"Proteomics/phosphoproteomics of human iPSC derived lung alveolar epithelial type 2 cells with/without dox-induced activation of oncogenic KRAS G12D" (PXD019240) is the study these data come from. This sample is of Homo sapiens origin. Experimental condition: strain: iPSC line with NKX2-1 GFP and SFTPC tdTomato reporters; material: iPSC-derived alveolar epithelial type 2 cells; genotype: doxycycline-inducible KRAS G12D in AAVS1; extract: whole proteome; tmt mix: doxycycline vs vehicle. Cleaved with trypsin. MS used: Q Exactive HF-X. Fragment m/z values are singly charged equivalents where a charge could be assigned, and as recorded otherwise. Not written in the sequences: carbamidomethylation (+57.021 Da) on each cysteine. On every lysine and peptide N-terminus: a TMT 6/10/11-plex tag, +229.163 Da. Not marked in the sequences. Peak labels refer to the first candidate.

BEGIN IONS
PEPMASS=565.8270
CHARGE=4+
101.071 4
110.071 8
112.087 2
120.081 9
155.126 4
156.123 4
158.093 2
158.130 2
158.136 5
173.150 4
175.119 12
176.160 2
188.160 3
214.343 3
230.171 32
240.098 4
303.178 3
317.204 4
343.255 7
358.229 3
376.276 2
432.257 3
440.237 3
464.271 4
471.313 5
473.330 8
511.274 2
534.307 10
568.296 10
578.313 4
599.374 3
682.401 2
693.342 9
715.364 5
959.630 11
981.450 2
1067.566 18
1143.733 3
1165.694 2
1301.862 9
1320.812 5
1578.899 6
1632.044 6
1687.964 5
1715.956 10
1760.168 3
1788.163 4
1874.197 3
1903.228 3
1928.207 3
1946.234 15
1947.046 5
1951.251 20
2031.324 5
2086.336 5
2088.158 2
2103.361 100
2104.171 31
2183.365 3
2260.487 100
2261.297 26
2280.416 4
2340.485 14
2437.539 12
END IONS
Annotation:
* 110.071 = imm H
* 112.087 = imm R-NH3
* 158.093 = y1-NH3
* 175.119 = y1
* 230.171 = cleaved tag
* 317.204 = b1
* 432.257 = y4
* 682.401 = y6
* 1320.812 = b6
* 1578.899 = b8
* 1687.964 = a9
* 1715.956 = b9
Match: SSSKKDEEHILSGR (90%)
Calculated monoisotopic mass: 2259.2791 Da; Mass error: -0.1 ppm; Explained intensity: 15%; Backbone bonds with an ion: 6 of 13; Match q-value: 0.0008; Protein's organism: Homo sapiens; Order not shown by the fragments: S2-D6, L11-G13